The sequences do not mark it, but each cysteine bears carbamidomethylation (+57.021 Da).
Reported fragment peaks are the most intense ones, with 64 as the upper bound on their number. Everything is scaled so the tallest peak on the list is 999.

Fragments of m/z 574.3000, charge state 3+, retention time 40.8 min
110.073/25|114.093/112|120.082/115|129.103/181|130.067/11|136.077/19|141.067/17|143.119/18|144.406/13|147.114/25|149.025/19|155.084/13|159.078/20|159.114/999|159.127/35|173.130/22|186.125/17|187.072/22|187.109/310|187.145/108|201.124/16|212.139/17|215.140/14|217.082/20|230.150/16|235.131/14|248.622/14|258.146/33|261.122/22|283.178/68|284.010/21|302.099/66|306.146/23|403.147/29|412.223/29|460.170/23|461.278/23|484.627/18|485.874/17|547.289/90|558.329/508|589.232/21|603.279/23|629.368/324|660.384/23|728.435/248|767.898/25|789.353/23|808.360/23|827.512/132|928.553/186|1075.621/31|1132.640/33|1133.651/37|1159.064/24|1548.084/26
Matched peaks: 159.114 [a2], 558.329 [y5], 629.368 [y6], 187.109 [b2], 728.435 [y7], 928.553 [y9], 129.103 [y1-H2O], 827.512 [y8], 120.082 [F immonium], 283.178 [internal PGK], 302.099 [internal AN(deam)D], 1133.651 [y11 iso1], 1132.640 [y11], 258.146 [b3], 1075.621 [y10], 412.223 [internal PGKE], 403.147 [internal AN(deam)DT], 767.898 [y15++], 147.114 [y1], 306.146 [internal TGF], 461.278 [y4], 187.072 [internal AN(deam)], 173.130 [internal TV-CO], 217.082 [internal DT], 159.078 [internal TG], 141.067 [internal TG-H2O], 186.125 [internal GK], 201.124 [internal TV], 230.150 [a3], 155.084 [internal PG], 130.067 [y2-NH3++]
Match: SVAN(deam)DTGFTVVAPGKEK
How sure: 0.95
Other possibilities: -
Modified residues: deamidation on N4
Molecular formula: C75H121N19O27
Calculated mass: 1719.8679 Da
Share of listed intensity explained: 83%
Bond coverage: 11 of 16
Protein: Cathepsin L2 (CTSV, O60911)
Protein positions: 218-234
Precursor neutral mass: 1719.878 Da
Residues whose order the peaks leave open: S1-V2, N4-T6, G14-E16

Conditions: Origin (species): Homo sapiens. Ions fragmented via HCD.